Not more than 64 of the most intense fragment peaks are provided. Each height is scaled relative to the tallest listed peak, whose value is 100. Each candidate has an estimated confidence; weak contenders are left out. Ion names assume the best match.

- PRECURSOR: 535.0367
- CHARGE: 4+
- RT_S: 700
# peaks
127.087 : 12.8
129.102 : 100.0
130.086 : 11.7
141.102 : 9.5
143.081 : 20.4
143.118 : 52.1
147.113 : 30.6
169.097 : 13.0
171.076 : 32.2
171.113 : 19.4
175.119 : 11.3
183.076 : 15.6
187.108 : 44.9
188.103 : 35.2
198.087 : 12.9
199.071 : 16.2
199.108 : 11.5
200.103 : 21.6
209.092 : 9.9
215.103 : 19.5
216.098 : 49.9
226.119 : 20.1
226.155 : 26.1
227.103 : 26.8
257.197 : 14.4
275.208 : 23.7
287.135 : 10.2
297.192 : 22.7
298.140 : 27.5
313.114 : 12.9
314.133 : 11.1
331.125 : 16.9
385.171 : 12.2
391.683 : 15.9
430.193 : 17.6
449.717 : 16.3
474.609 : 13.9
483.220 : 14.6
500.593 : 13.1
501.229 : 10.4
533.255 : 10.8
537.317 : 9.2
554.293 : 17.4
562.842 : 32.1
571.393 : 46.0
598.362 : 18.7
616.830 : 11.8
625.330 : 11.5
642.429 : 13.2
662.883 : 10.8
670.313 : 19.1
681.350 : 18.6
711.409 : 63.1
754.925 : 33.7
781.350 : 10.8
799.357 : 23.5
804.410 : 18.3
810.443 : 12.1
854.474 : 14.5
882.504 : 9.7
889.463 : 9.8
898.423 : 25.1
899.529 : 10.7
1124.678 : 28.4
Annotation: 129.102: y1-H2O, 711.409: y13++, 143.118: int VA-CO, 216.098: b2, 571.393: y5, 187.108: int DV-CO, 188.103: a2, 754.925: y14++, 562.842: y10++, 147.113: y1, 1124.678: y10, 298.140: int PEA, 227.103: int PE, 226.155: int PK, 275.208: y2, 297.192: int APK, 200.103: int AQ, 215.103: int DV, 171.113: int VA, 598.362: y11++, 430.193: b4, 554.293: int PKQEA, 331.125: b3, 199.071: b2-NH3, 483.220: b5-H2O, 854.474: y16++, 257.197: y2-H2O, 474.609: y13+++, 642.429: y6, 169.097: int AP, 313.114: b3-H2O, 198.087: b2-H2O, 385.171: int SPEA, 810.443: y15-NH3++, 130.086: y1-NH3, 199.108: int PE-CO, 314.133: int SPE, 662.883: y12++, 899.529: y8, 501.229: b5, 287.135: int AQS, 209.092: int PE-H2O, 882.504: y8-NH3, 141.102: int AP-CO
Candidate peptides:
  NTDVAQSPEAPKQEAPAKKK - high
Modified residues: none
Monoisotopic mass: 2136.1175 Da
Precursor mass error: +0.1 ppm
Matched intensity: 76%
Bond coverage: 14 of 19
Protein's organism: Homo sapiens

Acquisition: Origin (species): Homo sapiens. Sample details: clinical group: histologically normal; time: fetal; material: ovary; extract: basic reversed-phase peptide fractionation; method: basic reversed-phase fractionation, LTQ Orbitrap Elite; fraction: 06. The peptides result from digestion with trypsin. The peptide ions were fragmented by HCD.